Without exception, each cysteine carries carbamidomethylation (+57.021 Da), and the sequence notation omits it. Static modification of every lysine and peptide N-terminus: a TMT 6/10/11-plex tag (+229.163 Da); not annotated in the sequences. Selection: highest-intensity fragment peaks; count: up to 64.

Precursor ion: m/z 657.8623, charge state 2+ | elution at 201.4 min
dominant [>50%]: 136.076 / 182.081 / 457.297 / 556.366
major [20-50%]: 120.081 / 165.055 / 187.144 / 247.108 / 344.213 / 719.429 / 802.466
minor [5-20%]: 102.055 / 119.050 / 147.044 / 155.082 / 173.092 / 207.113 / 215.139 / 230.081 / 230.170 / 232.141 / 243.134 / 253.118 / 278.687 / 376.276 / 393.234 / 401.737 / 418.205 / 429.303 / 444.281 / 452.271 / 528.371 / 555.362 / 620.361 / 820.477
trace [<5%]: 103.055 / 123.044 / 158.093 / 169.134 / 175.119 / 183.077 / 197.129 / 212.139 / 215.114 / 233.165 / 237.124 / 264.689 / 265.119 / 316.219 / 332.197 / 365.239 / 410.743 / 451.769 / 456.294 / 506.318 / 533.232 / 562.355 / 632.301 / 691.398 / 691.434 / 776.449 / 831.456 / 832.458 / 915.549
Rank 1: NLVYTLEAY (confidence 99%)
Mods: only the fixed ones
Calculated monoisotopic mass: 1313.7070 Da
Precursor mass error: +2.3 ppm
Cleavages seen: 7 of 8
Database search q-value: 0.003
Protein: Multifunctional fusion protein (rbcS, Q4G3F3)
Taxon: Emiliania huxleyi
Annotated peaks: [(102.055, "imm. E"), (136.076, "imm. Y"), (182.081, "y1"), (187.144, "TL-CO internal"), (197.129, "TL-H2O internal"), (215.139, "TL internal"), (230.170, "whole tag"), (237.124, "YT-CO internal"), (243.134, "LE internal"), (247.108, "YT-H2O internal"), (253.118, "y2"), (265.119, "YT internal"), (316.219, "a1"), (344.213, "b1"), (429.303, "a2"), (457.297, "b2"), (528.371, "a3"), (556.366, "b3"), (691.434, "a4"), (719.429, "b4"), (802.466, "b5-H2O"), (820.477, "b5"), (915.549, "b6-H2O")]

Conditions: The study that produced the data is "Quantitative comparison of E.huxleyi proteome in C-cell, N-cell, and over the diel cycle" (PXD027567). Organism: Emiliania huxleyi. Digestion: trypsin. Spectra from Q Exactive HF, fragmentation method HCD.